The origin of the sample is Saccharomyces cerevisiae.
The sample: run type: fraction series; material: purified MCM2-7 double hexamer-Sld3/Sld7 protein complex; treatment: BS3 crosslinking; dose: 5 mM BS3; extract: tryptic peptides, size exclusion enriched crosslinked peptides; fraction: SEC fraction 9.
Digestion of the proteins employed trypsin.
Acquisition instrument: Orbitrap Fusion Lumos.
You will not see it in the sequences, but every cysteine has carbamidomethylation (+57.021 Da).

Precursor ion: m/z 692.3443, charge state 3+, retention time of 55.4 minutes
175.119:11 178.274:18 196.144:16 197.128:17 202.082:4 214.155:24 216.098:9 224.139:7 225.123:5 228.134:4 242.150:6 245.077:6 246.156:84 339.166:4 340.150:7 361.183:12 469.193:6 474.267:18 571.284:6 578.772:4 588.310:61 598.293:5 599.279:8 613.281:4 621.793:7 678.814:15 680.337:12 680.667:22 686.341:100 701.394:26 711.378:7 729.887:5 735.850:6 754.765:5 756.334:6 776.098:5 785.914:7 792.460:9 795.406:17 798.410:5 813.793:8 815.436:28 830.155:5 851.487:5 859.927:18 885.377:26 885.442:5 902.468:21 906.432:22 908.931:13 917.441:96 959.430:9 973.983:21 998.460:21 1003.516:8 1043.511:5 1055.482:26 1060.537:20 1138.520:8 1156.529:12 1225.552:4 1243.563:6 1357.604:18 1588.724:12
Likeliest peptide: QLN[+0.9840]EMRELGTSNLNLDAR, confident, 99%
Precursor mass error: -0.1 ppm
Bonds covered: 15 of 17
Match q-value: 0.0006
Protein match: DNA replication licensing factor MCM4 (MCM4, P30665)
Organism: Saccharomyces cerevisiae
Peak identities: 175.12 (y1) | 202.08 (internal-SN) | 214.16 (a2) | 224.14 (b2-H2O) | 225.12 (b2-NH3) | 228.13 (internal-NL) | 242.15 (b2) | 245.08 (internal-N[+0.9840]E) | 246.16 (y2) | 339.17 (b3-H2O) | 340.15 (b3-NH3) | 361.18 (y3) | 469.19 (b4-NH3) | 474.27 (y4) | 571.28 (y5-NH3) | 578.77 (b10-NH3(2+)) | 588.31 (y5) | 621.79 (b11-H2O(2+)) | 678.81 (b12-H2O(2+)) | 686.34 (prec-H2O(3+)) | 701.39 (y6) | 729.89 (y13(2+)) | 735.85 (b13-NH3(2+)) | 756.33 (b6-NH3) | 795.41 (y14(2+)) | 798.41 (y7-NH3) | 815.44 (y7) | 859.93 (y15(2+)) | 885.38 (b7-NH3) | 885.44 (y8-NH3) | 902.47 (y8) | 906.43 (b16-H2O(2+)) | 908.93 (y16-NH3(2+)) | 917.44 (y16(2+)) | 973.98 (y17(2+)) | 998.46 (b8-NH3) | 1003.52 (y9) | 1043.51 (y10-NH3) | 1055.48 (b9-NH3) | 1060.54 (y10) | 1156.53 (b10-NH3) | 1243.56 (b11-NH3) | 1357.60 (b12-NH3)